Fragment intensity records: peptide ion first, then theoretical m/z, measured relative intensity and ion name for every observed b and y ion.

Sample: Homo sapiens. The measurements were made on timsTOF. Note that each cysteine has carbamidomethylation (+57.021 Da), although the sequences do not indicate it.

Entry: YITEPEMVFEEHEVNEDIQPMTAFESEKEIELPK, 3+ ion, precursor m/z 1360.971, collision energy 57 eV
(378.202 54) <b3>
(486.292 34) <y4>
(507.245 36) <b4>
(599.376 54) <y5>
(733.340 100) <b6>
(856.514 30) <y7>
(874.942 48) <y15(2+)>
(963.449 26) <b8>
(1102.988 44) <b18(2+)>
(1167.018 22) <b19(2+)>
(1201.631 28) <y10>
(1281.064 32) <b21(2+)>
(1357.155 15) <y23(2+)>
(1367.107 15) <b23(2+)>

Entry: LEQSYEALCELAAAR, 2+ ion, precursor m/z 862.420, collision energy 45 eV
(371.193 47) <b3>
(388.230 36) <y4>
(458.225 12) <b4>
(501.314 42) <y5>
(630.357 40) <y6>
(750.330 75) <b6>
(790.388 24) <y7>
(821.368 67) <b7>
(903.472 31) <y8>
(974.509 18) <y9>
(1103.551 100) <y10>
(1223.525 28) <b10>
(1266.615 37) <y11>

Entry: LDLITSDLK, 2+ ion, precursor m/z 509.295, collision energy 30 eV
(229.118 77) <b2>
(342.202 55) <b3>
(563.304 55) <y5>
(676.388 100) <y6>
(758.393 52) <b7>
(789.472 65) <y7>
(904.499 57) <y8>

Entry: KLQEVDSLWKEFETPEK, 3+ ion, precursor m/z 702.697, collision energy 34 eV
(370.245 54) <b3>
(373.208 100) <y3>
(474.256 38) <y4>
(499.287 26) <b4>
(504.256 87) <y8(2+)>
(597.295 40) <y9(2+)>
(603.298 64) <y5>
(678.862 53) <b11(2+)>
(697.354 68) <y11(2+)>
(713.383 69) <b6>
(750.367 48) <y6>
(800.415 21) <b7>
(879.409 49) <y7>
(913.499 33) <b8>
(915.967 16) <b15(2+)>
(932.952 40) <y15(2+)>
(989.494 53) <y16(2+)>
(1007.504 17) <y8>

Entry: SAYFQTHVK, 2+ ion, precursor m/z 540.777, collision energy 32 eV
(322.140 100) <b3>
(484.288 54) <y4>
(612.346 73) <y5>
(698.314 39) <b6>
(759.415 56) <y6>
(835.373 26) <b7>
(922.478 74) <y7>
(993.515 34) <y8>

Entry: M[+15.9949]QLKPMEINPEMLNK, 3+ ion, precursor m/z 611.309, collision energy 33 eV
(261.156 50) <y2>
(389.185 53) <b3>
(437.712 48) <b7(2+)>
(505.280 100) <y4>
(517.280 48) <b4>
(551.275 39) <b9(2+)>
(634.323 36) <y5>
(658.323 36) <y11(2+)>
(731.376 51) <y6>
(745.374 55) <b6>
(845.419 29) <y7>
(874.416 87) <b7>
(958.503 32) <y8>
(987.500 13) <b8>
(1101.543 20) <b9>

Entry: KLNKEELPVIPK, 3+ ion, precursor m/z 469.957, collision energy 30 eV
(244.166 88) <y2>
(277.189 78) <y5(2+)>
(356.229 21) <b3>
(357.250 79) <y3>
(428.250 40) <b7(2+)>
(456.318 100) <y4>
(462.774 81) <y8(2+)>
(476.777 44) <b8(2+)>
(484.324 24) <b4>
(553.371 56) <y5>
(640.385 43) <y11(2+)>
(666.455 40) <y6>
(742.409 34) <b6>
(795.497 40) <y7>
(855.493 49) <b7>

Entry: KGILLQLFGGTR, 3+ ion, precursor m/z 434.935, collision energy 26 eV
(299.208 41) <b3>
(333.188 47) <y3>
(390.210 60) <y4>
(412.292 12) <b4>
(525.376 25) <b5>
(537.278 100) <y5>
(650.362 49) <y6>
(653.434 13) <b6>
(766.519 28) <b7>
(778.421 37) <y7>

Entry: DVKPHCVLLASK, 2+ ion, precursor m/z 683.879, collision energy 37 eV
(305.182 27) <y3>
(343.198 48) <b3>
(418.266 74) <y4>
(440.250 54) <b4>
(531.350 66) <y5>
(836.408 58) <b7>
(949.492 42) <b8>
(1024.561 100) <y9>
(1062.576 17) <b9>
(1133.614 42) <b10>
(1152.656 53) <y10>

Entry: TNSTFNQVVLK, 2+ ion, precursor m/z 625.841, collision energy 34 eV
(260.197 76) <y2>
(359.265 12) <y3>
(458.334 80) <y4>
(586.392 29) <y5>
(700.435 72) <y6>
(847.504 59) <y7>
(948.551 98) <y8>
(1035.583 100) <y9>